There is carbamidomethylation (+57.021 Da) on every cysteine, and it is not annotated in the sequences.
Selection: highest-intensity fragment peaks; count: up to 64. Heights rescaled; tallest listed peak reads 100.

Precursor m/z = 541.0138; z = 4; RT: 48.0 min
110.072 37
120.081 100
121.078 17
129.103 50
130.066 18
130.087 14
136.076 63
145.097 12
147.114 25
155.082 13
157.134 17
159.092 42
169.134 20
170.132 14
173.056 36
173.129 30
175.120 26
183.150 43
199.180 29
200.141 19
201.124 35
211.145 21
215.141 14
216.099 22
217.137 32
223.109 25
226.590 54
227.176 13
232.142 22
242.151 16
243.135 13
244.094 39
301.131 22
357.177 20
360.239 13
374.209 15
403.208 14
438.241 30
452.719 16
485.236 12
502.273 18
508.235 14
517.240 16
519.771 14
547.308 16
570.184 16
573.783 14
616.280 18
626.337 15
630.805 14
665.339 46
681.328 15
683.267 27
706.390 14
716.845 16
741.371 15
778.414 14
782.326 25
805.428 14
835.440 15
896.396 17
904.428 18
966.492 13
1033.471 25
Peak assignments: 175.12 [y1 +R]; 232.14 [y2 +G]; 360.24 [y3 +K]; 626.34 [y5 +EH]; 741.37 [y6 +D]; 904.43 [y7 +Y]; 452.72 [y7^2]; 1033.47 [y8 +E]; 517.24 [y8^2]; 573.78 [y9^2 +I]; 630.81 [y10^2 +N]; 681.33 [y11^2 +T]; 716.85 [y12^2 +A]; 173.06 [b2 +DG]; 244.09 [b3 +A]; 357.18 [b4 +L]; 485.24 [b5 +Q]; 616.28 [b6 +M]; 508.24 [y8-H2O^2]; 216.10 [a3]; 242.15 [internal GAL]; 110.07 [immonium H]; 136.08 [immonium Y]
Likeliest peptide: DGALQMLATNIEYDEHKGR
Match confidence: 99%
PTMs: none
Chemical formula: C91H145N27O32S
Monoisotopic mass: 2160.0270 Da
Mass error: -0.4 ppm
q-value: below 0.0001
Precursor neutral mass: 2160.026 Da
Order not shown by the fragments: D1-G2, E15-H16

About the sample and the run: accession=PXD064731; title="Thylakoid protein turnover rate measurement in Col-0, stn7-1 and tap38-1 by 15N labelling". The sample under study is from Arabidopsis thaliana. Sample details: strain: Col-0; genotype: wild type; treatment: 15N metabolic labelling. The digest was prepared with trypsin. Spectra were recorded on Orbitrap Exploris 240 using HCD fragmentation.